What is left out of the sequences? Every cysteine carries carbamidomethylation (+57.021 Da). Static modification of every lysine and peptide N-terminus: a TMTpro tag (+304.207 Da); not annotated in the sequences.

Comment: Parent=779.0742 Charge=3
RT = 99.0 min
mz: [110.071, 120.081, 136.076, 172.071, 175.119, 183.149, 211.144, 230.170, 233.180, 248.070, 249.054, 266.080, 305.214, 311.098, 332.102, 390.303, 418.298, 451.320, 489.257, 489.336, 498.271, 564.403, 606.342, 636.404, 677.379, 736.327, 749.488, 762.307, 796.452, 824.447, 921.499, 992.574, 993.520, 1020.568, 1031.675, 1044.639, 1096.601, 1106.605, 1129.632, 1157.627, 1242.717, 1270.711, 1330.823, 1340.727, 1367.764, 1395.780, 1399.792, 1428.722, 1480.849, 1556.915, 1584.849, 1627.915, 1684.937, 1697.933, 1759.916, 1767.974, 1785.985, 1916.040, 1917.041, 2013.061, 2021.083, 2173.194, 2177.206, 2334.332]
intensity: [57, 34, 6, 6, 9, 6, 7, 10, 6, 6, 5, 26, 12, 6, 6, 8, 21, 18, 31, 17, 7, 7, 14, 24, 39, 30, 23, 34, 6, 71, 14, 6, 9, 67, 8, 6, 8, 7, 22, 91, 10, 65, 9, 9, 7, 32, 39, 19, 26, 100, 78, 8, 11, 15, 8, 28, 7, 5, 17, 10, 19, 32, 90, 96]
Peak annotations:
| m/z | ion |
|---|---|
| 266.08 | y2 +CS |
| 606.34 | b3 +ETA |
| 677.38 | b4 +A |
| 824.45 | b5 +F |
| 921.50 | b6 +P |
| 1020.57 | b7 +V |
| 1157.63 | b8 +H |
| 1270.71 | b9 +L |
| 1367.76 | b10 +P |
| 1480.85 | b11 +L |
| 1627.92 | b12 +F |
| 1684.94 | b13 +G |
| 1785.99 | b14 +T |
| 248.07 | y2-H2O |
| 1767.97 | b14-H2O |
| 796.45 | a5 |
| 992.57 | a7 |
| 1129.63 | a8 |
| 1242.72 | a9 |
| 332.10 | int. GNC |
| 110.07 | Imm-H |
| 120.08 | Imm-F |
| 305.21 | cleaved tag |
Peptide: ETAAFPVHLPLFGTLGNCS
Certainty: near certain
Chemical formula: C100[13C]7H164N24[15N]2O30S; Explained intensity: 41%; From protein: Metal transporter (Cnnm3, A0A8I6A1K3); Location: 688-706; Species: Rattus norvegicus; Measured neutral mass: 2334.201 Da; Order not fixed by the main ion series: E1-A3, L15-N17, C18-S19

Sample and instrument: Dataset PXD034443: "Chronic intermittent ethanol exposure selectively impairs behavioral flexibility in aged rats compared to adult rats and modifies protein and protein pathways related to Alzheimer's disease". Sample organism: Rattus norvegicus. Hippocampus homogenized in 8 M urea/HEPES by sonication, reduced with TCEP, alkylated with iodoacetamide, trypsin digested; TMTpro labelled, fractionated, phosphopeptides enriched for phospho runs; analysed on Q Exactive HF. The proteins were cleaved with trypsin. The instrument used was Q Exactive HF.